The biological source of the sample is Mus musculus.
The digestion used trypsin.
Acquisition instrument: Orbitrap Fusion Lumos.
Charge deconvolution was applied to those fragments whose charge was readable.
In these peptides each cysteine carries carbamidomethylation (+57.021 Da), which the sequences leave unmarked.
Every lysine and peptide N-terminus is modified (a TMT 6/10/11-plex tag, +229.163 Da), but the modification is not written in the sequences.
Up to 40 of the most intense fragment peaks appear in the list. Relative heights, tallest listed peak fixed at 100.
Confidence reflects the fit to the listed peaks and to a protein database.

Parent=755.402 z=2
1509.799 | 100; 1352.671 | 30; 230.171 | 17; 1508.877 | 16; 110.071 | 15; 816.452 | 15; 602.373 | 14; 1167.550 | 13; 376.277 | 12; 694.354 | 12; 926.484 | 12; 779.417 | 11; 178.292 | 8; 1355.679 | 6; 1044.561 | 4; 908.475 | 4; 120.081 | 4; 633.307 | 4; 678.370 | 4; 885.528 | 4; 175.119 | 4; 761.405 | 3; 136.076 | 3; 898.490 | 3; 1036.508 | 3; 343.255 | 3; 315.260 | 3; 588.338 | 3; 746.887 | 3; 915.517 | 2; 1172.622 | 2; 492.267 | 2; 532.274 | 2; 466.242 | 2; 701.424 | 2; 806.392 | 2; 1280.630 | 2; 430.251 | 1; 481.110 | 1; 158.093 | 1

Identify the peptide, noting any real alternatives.
1. IMNLDVEQYR | 99%

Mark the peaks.
175.119	y1 +R
466.242	y3 +QY
694.354	y5 +VE
1036.508	y8 +NLD
1167.550	y9 +M
343.255	b1 +I
588.338	b3 +MN
701.424	b4 +L
816.452	b5 +D
915.517	b6 +V
1044.561	b7 +E
1172.622	b8 +Q
158.093	y1-NH3
898.490	b6-NH3
315.260	a1
746.887	precursor-NH3²⁺
1509.799	precursor
136.076	immonium Y
230.171	intact tag

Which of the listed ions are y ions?
y1, y3, y5, y8 and y9.

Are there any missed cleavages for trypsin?
None were missed.